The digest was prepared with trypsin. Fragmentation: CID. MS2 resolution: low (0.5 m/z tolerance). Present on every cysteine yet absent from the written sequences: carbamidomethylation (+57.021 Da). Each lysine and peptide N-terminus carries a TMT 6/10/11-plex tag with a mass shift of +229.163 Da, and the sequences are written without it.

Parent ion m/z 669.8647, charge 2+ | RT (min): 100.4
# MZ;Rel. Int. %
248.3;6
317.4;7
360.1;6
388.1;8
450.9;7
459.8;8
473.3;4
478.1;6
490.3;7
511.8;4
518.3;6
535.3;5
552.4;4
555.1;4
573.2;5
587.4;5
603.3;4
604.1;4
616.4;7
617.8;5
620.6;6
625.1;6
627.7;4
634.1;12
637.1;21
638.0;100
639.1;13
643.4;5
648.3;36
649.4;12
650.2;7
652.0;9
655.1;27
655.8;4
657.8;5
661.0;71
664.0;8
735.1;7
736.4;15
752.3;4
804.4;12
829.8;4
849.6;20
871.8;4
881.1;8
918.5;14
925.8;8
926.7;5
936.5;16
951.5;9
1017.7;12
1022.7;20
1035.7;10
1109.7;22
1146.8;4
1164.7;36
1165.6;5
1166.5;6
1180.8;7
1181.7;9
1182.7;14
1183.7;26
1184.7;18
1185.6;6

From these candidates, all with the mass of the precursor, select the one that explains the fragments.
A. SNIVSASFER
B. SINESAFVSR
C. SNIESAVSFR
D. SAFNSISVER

Answer: D
Count of matched b and y ions: 7 for A, 4 for B, 5 for C and 15 for D.

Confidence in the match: 99%
Peak assignments: 490.3 [y4+], 603.3 [y5+], 804.4 [y7+], 951.5 [y8+], 1022.7 [y9+], 511.8 [y9++], 317.4 [b1+], 388.1 [b2+], 535.3 [b3+], 736.4 [b5+], 849.6 [b6+], 936.5 [b7+], 1035.7 [b8+], 1164.7 [b9+], 473.3 [y4-NH3+], 918.5 [b7-H2O+], 1017.7 [b8-H2O+], 661.0 [p-H2O++], 1165.6 [b9+ iso1]